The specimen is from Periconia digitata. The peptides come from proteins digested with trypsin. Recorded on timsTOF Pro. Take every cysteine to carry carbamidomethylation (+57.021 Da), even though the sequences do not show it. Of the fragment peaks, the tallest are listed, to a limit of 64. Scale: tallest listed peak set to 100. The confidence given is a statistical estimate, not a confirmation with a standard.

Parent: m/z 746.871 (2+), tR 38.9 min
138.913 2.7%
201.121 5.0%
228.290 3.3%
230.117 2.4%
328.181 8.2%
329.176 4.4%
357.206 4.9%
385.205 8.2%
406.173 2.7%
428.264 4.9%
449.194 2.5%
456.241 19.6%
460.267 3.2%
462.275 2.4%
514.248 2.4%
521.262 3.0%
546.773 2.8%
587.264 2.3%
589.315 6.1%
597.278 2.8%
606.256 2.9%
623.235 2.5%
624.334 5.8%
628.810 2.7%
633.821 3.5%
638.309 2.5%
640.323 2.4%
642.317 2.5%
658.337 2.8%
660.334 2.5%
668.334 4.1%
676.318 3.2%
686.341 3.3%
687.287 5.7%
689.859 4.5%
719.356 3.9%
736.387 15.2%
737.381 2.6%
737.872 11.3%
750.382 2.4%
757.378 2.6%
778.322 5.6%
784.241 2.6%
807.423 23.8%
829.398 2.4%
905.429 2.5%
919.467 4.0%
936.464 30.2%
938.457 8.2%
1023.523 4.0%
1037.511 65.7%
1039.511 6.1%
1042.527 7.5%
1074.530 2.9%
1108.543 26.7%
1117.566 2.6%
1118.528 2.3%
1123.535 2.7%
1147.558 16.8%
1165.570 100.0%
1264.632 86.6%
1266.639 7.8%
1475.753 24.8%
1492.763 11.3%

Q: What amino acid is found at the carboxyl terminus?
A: It is lysine (K).

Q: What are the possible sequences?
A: DLVGATEAFEEALK, probability 99%

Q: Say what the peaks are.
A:
ion	m/z
a2	201.121
b3	328.181
b4	385.205
b5	456.241
y5	589.315
a7	658.337
b7-18	668.334
b7	686.341
y6-17	719.356
y6	736.387
precursor-18^2	737.872
b8	757.378
y7	807.423
y8	936.464
y9	1037.511
y10	1108.543
y11-18	1147.558
y11	1165.570
y12	1264.632